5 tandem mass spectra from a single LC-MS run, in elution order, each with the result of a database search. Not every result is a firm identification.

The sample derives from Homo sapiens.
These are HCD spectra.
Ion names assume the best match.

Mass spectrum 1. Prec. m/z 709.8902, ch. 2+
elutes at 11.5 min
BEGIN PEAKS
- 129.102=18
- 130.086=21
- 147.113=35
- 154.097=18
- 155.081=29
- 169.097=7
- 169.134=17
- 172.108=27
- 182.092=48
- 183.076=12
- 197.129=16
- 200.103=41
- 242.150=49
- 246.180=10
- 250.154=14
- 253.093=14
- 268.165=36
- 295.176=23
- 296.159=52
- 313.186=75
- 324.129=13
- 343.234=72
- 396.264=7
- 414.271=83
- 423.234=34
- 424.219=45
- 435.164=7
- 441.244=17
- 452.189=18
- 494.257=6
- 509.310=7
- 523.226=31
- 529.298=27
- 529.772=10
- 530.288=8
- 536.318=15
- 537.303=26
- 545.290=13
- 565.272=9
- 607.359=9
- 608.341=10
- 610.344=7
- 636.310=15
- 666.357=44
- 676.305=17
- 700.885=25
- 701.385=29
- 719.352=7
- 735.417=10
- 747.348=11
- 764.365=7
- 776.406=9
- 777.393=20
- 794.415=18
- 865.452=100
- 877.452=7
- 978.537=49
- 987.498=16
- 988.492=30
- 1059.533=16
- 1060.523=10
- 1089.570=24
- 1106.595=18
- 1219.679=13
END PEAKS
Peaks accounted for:
y(1) 147.113
y(2) 246.180
y(3) 343.234
y(4) 414.271
y(5) 529.298
y(6) 666.357
y(7) 794.415
y(8) 865.452
y(9) 978.537
y(10) 1106.595
y(11) 1219.679
y(11)++ 610.344
b(2) 200.103
b(3) 313.186
b(4) 441.244
y(1)-H2O 129.102
y(1)-NH3 130.086
y(7)-H2O 776.406
y(7)-NH3 777.393
y(10)-NH3 1089.570
y(10)-NH3++ 545.290
b(2)-H2O 182.092
b(2)-NH3 183.076
b(3)-H2O 295.176
b(3)-NH3 296.159
b(4)-H2O 423.234
b(4)-NH3 424.219
b(5)-H2O 536.318
b(5)-NH3 537.303
b(6)-H2O 607.359
b(6)-NH3 608.341
b(7)-H2O 735.417
b(9)-H2O 987.498
b(9)-NH3 988.492
b(9)-H2O++ 494.257
b(10)-H2O++ 529.772
a(2) 172.108
precursor-H2O++ 700.885
internal AP 169.097
internal PV-CO 169.134
internal PV 197.129
internal IQ 242.150
internal HD 253.093
internal APV 268.165
internal HDA 324.129
internal AQHD 452.189
precursor-H2O++ 13C 701.385
Match: QAIQIAQHDAPVK 99%
Molecular formula: C62H103N19O19; Protein's organism: Homo sapiens

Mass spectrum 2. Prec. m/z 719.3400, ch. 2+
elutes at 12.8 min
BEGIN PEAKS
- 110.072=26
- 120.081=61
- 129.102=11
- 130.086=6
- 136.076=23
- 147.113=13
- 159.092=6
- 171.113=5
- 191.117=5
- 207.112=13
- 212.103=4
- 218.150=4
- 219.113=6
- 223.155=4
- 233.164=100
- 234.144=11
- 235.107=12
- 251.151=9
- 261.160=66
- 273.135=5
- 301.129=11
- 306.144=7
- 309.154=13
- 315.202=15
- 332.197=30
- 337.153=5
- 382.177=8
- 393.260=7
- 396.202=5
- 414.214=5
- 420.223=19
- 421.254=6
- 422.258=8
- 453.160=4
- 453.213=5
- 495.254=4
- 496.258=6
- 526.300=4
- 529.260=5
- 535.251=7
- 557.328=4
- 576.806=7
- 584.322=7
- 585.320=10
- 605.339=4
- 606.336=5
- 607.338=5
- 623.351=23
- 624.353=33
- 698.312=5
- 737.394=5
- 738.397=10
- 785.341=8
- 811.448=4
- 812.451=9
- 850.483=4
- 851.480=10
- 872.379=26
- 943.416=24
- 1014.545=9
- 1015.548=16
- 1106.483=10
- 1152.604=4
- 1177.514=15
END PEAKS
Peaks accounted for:
y(1) 147.113
y(2) 234.144
y(3) 420.223
y(4) 535.251
y(5) 698.312
y(6) 785.341
y(7) 872.379
y(8) 943.416
y(9) 1106.483
y(10) 1177.514
b(2) 261.160
b(3) 332.197
b(4) 495.254
y(1)-H2O 129.102
y(1)-NH3 130.086
a(2) 233.164
internal FA-CO 191.117
internal AY-CO 207.112
internal FA 219.113
internal AY 235.107
internal AYA 306.144
internal FAY 382.177
internal SSYD 453.160
internal FAYA 453.213
imm F 120.081
imm Y 136.076
imm W 159.092
Match: IFAYASSYDWSK 99%
Molecular formula: C69H92N14O20; Protein's organism: Homo sapiens

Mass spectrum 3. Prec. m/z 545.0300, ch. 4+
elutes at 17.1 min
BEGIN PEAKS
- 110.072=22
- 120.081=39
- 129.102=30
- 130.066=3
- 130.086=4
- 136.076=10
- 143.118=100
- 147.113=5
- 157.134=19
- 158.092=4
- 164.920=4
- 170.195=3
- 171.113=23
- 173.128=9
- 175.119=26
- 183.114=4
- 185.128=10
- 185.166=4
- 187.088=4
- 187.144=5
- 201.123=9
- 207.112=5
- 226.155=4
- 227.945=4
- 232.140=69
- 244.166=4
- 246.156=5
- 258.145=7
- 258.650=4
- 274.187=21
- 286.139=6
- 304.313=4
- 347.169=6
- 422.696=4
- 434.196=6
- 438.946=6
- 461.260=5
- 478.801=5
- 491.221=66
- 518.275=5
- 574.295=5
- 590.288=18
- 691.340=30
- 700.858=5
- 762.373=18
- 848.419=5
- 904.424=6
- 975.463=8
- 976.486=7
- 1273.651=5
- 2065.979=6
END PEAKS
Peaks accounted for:
y(1) 175.119
y(2) 232.140
y(3) 347.169
y(4) 434.196
y(5) 491.221
y(6) 590.288
y(7) 691.340
y(8) 762.373
b(2) 171.113
b(3) 286.139
y(1)-NH3 158.092
a(2) 143.118
a(3) 258.145
internal IA-CO 157.134
internal TV-CO 173.128
internal TV-H2O 183.114
internal IA 185.128
internal TV 201.123
imm H 110.072
imm F 120.081
Match: AVN(deam)GIAFHPVHGTLATVGSDGR 90%
Molecular formula: C95H149N29O30; Protein's organism: Homo sapiens

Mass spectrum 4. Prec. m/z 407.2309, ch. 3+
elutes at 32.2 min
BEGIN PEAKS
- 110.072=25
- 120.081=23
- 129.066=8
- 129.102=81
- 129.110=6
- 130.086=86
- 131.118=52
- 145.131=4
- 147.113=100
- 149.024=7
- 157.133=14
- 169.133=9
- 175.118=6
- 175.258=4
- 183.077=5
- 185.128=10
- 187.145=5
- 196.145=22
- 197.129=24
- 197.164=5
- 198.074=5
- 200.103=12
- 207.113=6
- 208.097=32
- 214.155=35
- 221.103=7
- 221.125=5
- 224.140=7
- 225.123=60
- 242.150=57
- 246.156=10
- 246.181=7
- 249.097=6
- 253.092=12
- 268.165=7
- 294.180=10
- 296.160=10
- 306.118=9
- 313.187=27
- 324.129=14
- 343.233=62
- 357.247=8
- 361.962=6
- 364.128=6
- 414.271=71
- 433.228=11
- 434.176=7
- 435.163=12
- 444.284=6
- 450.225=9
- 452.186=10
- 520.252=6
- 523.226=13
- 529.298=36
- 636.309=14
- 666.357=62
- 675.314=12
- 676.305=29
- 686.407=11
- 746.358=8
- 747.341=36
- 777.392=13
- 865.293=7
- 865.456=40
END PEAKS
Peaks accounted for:
y(1) 147.113
y(2) 246.181
y(3) 343.233
y(4) 414.271
y(5) 529.298
y(6) 666.357
y(8) 865.456
y(8)++ 433.228
b(2) 242.150
y(1)-H2O 129.102
y(1)-NH3 130.086
y(7)-NH3 777.392
b(2)-H2O 224.140
b(2)-NH3 225.123
a(2) 214.155
internal IA-CO 157.133
internal PV-CO 169.133
internal IA 185.128
internal PV 197.129
internal AQ 200.103
internal HD 253.092
internal APV 268.165
internal QIA 313.187
internal HDA 324.129
internal AQHD 452.186
imm H 110.072
Match: IQIAQHDAPVK 99%
Molecular formula: C54H90N16O16; Protein's organism: Homo sapiens

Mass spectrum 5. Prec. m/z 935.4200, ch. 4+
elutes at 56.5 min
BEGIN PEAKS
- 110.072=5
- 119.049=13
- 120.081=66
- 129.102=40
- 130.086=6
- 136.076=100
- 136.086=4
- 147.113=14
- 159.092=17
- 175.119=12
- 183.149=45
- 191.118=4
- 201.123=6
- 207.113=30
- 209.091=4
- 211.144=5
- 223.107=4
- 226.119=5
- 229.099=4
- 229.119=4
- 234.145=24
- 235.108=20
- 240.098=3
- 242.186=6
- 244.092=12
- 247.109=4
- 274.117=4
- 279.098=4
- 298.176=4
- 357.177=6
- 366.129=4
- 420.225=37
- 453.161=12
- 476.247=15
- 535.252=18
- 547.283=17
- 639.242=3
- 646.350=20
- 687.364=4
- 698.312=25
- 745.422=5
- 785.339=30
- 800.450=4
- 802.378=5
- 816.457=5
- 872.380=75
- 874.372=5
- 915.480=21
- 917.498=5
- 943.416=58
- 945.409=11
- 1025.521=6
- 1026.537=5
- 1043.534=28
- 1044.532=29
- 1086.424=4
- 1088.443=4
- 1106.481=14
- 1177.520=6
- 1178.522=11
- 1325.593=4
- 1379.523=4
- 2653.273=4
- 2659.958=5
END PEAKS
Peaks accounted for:
y(1) 147.113
y(2) 234.145
y(3) 420.225
y(4) 535.252
y(5) 698.312
y(6) 785.339
y(7) 872.380
y(8) 943.416
y(9) 1106.481
y(10) 1177.520
b(3)++ 159.092
b(6) 687.364
y(1)-H2O 129.102
y(1)-NH3 130.086
internal PI-CO 183.149
internal IS 201.123
internal AY-CO 207.113
internal PI 211.144
internal QP 226.119
internal LD 229.119
internal AY 235.108
internal DQ 244.092
internal WS 274.117
internal YD 279.098
internal PIS 298.176
internal QLD 357.177
internal SYD 366.129
internal SSYD 453.161
imm H 110.072
imm F 120.081
imm Y 136.076
Match: KTSEQLDQPISAC(cam)C(cam)FNHNGNIFAYASSYDWSK 80%; or KTSEQLDQIPSAC(cam)C(cam)FNHNGNIFAYASSYDWSK 5%
These differ by one swap of neighbours.